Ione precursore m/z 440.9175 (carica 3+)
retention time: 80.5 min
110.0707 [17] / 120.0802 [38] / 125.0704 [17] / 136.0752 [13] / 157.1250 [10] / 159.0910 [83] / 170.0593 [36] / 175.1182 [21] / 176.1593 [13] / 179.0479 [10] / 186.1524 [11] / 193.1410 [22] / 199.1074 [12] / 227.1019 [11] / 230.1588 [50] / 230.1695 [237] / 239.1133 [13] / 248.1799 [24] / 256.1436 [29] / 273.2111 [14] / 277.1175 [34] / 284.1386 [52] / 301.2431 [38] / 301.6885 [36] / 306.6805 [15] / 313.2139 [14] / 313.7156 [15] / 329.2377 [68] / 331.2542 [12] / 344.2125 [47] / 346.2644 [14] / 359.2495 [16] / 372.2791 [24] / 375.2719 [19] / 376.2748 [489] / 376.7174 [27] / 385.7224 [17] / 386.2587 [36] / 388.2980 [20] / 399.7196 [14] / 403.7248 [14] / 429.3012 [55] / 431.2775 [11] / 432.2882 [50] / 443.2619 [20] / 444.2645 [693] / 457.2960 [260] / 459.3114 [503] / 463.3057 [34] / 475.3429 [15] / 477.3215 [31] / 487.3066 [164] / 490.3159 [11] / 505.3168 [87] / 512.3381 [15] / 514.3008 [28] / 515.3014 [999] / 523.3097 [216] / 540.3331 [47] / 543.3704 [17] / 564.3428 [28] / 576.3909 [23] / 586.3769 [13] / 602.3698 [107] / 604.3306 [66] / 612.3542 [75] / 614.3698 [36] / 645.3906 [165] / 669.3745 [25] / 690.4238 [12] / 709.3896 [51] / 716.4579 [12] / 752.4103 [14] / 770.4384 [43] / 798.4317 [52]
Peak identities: 515.3014 (b3); 444.2645 (b2); 459.3114 (y2-CH4SO); 376.2748 (y1); 230.1695 (tag ion); 523.3097 (y2); 645.3906 (y3-CH4SO); 487.3066 (a3); 159.0910 (W immonium); 612.3542 (b4); 329.2377 (b1); 284.1386 (internal-PW); 798.4317 (b5); 709.3896 (y3); 770.4384 (a5); 301.2431 (a1); 256.1436 (internal-PW-CO); 359.2495 (y1-NH3); 403.7248 (y4++)
Match: (tmt)-VDAPWM(ox)K(tmt) - 99%
Error: -0.5 ppm; Bonds covered: 6 of 6; From protein: D-amino-acid oxidase (DAO, A0ABI8ACL7); Measured neutral mass: 1319.731 Da; Order not fixed by the main ion series: none

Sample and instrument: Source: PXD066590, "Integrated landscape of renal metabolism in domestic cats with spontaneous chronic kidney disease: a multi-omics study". The biological material was derived from Felis catus. The study profiles metabolic reprogramming in the kidneys of domestic cats with spontaneous chronic kidney disease, comparing healthy controls, early-stage (IRIS 1/2) and late-stage (IRIS 3/4) CKD. Renal cortex and medulla proteomes were measured with TMT 6-plex multiplexing, with pooled reference channels in every set, alongside serum metabolomics and tissue RNA-seq. Sample conditions: material: kidney cortex. Protease for the digest: trypsin. The experiment used Orbitrap Fusion Lumos as its mass spectrometer.